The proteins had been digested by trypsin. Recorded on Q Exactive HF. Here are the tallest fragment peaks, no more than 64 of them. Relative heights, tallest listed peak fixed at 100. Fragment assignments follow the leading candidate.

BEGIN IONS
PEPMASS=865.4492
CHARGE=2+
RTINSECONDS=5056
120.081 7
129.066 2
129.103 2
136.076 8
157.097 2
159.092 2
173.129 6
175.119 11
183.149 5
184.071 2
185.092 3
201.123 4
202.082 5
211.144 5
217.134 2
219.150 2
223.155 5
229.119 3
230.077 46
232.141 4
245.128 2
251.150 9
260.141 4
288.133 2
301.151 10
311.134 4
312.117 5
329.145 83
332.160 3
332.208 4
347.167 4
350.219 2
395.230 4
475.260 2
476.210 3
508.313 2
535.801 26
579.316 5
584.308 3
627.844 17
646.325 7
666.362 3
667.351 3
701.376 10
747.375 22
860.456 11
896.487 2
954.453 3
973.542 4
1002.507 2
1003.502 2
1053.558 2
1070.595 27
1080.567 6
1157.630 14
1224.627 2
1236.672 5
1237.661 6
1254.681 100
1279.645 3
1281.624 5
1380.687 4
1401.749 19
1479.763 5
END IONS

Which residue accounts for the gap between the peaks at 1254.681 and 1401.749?
Gap of 147.068 observed, consistent with residue mass 147.068 for phenylalanine (F).

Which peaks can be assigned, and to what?
ion	m/z
y1	175.119
y3	347.167
y4	475.260
y6	646.325
y7	747.375
y8	860.456
y9	973.542
y10	1070.595
y10 2+	535.801
y11	1157.630
y11 2+	579.316
y12	1254.681
y12 2+	627.844
y13	1401.749
y13 2+	701.376
b2	230.077
b3	329.145
b4	476.210
y10-NH3	1053.558
y12-H2O	1236.672
b3-H2O	311.134
b3-NH3	312.117
a2	202.082
a3	301.151
int(PS-CO)	157.097
int(PL-CO)	183.149
int(PS)	185.092
int(PL)	211.144
int(FP-CO)	217.134
int(FP)	245.128
int(FPS)	332.160
int(PSPL)	395.230
int(PSPLI)	508.313
immonium F	120.081
y12-H2O 13C	1237.661

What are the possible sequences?
NDVFPSPLITGNKGDR [0.99]

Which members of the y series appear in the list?
y1, y3, y4, y6, y7, y8, y9, y10, y11, y12 and y13.

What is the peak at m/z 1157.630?
The peak at m/z 1157.630 is y11: the last 11 residues (SPLITGNKGDR), charge 1+.

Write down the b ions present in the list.
b2, b3 and b4.

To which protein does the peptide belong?
laccase (lac1, Q1W6B1), residues 49 to 64; number of other genes with the same peptide: 3.